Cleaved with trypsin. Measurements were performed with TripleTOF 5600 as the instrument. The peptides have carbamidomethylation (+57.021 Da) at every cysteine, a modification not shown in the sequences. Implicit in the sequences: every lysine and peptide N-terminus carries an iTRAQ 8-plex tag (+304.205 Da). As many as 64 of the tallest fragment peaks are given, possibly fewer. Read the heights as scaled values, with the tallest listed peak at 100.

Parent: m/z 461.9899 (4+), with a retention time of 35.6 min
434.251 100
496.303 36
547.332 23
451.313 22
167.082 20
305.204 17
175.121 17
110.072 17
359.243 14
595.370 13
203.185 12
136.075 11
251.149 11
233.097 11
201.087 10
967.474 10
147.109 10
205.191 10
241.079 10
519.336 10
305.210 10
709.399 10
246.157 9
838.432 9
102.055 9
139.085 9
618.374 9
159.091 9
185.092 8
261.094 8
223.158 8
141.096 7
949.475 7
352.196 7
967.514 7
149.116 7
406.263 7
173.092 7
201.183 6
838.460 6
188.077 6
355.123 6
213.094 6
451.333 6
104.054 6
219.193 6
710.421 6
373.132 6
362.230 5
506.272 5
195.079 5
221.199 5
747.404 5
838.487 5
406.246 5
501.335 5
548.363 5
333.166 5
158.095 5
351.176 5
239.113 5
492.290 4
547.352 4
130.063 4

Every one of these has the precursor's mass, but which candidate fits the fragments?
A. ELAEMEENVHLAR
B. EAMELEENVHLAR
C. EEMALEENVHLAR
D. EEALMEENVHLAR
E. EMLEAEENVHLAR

A. Matched b and y ions per candidate: 11 for A, 9 for B, 9 for C, 9 for D and 9 for E.

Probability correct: 0.99
Matched peaks:
102.06 imm E
104.05 imm M
110.07 imm H
158.10 y1-NH3
173.09 AE-CO internal
175.12 y1
201.09 AE internal
223.16 HL-CO internal
233.10 EM-CO internal
246.16 y2
251.15 HL internal
261.09 EM internal
359.24 y3
406.26 a1
434.25 b1
496.30 y4
519.34 a2
547.33 b2
595.37 y5
618.37 b3
709.40 y6
838.46 y7
949.48 y8-H2O
967.51 y8